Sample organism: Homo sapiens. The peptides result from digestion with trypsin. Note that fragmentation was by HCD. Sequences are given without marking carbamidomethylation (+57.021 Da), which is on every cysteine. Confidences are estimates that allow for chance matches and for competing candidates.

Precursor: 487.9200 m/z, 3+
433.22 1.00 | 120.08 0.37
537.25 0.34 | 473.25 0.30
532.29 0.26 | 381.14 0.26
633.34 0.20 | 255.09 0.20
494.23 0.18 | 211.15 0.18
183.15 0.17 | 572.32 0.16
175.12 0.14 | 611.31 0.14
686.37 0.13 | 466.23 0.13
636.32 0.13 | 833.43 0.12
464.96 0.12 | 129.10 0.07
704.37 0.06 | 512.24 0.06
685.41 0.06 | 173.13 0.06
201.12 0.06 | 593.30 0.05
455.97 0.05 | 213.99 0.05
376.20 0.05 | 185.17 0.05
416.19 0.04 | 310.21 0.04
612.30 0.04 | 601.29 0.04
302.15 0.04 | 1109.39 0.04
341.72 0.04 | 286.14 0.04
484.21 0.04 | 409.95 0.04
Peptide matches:
- EGDPLVFATVGSNR, 99%
Mods: none
Monoisotopic mass: 1460.7260 Da
Precursor mass error: +8.3 ppm
Backbone bonds with an ion: 8 of 13
Source protein: Polycomb protein EED (EED, O75530)
Position in protein: 107-120
Peaks accounted for:
120.08 → immonium F
173.13 → int. TV-CO
175.12 → y1+
183.15 → int. PL-CO
201.12 → int. TV
211.15 → int. PL
310.21 → int. PLV
376.20 → y3+
381.14 → b4-H2O+
416.19 → y4-NH3+
433.22 → y4+
494.23 → b5-H2O+
512.24 → b5+
532.29 → y5+
572.32 → y11-NH3++
593.30 → b6-H2O+
611.31 → b6+
633.34 → y6+
704.37 → y7+
833.43 → y8-H2O+